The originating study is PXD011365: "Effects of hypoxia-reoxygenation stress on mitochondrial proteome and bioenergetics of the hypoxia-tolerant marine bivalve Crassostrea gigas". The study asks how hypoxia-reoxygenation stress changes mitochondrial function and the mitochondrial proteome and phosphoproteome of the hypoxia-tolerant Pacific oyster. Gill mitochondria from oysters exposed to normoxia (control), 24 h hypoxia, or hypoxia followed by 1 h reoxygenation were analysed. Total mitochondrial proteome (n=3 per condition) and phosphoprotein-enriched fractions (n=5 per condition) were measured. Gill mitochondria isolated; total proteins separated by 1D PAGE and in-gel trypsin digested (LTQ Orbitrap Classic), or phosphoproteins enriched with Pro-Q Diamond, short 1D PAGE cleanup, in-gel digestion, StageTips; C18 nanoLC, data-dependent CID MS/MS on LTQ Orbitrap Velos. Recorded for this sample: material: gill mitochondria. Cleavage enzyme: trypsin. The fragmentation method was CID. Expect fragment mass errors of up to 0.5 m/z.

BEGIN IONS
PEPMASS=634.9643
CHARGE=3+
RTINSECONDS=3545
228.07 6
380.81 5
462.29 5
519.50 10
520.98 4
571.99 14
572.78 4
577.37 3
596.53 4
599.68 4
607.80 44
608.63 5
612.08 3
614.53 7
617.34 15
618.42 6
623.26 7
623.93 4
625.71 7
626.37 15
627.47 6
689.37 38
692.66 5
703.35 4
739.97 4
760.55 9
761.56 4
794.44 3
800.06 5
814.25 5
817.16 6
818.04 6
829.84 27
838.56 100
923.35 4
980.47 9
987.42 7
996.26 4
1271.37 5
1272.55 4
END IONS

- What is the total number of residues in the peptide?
  The peptide is 16 residues long.

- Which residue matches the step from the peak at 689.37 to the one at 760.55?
  A gap of 71.18 fits alanine (A), residue mass 71.04.

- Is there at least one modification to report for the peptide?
  No modifications to list.

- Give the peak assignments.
  519.50 y4; 689.37 y6 +GL; 760.55 y7 +A; 380.81 y7^2; 923.35 y8 +Y; 462.29 y8^2; 838.56 y14^2; 228.07 b2 +NL; 617.34 b5 +PEY; 980.47 b8 +EAY; 571.99 b9^2 +Y; 607.80 b10^2 +A; 829.84 y14-18^2 or y14-17^2; 618.42 b5 isotope; 761.56 y7 isotope

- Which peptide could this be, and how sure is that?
  NLPEYEAYYAGLNEEK (0.99)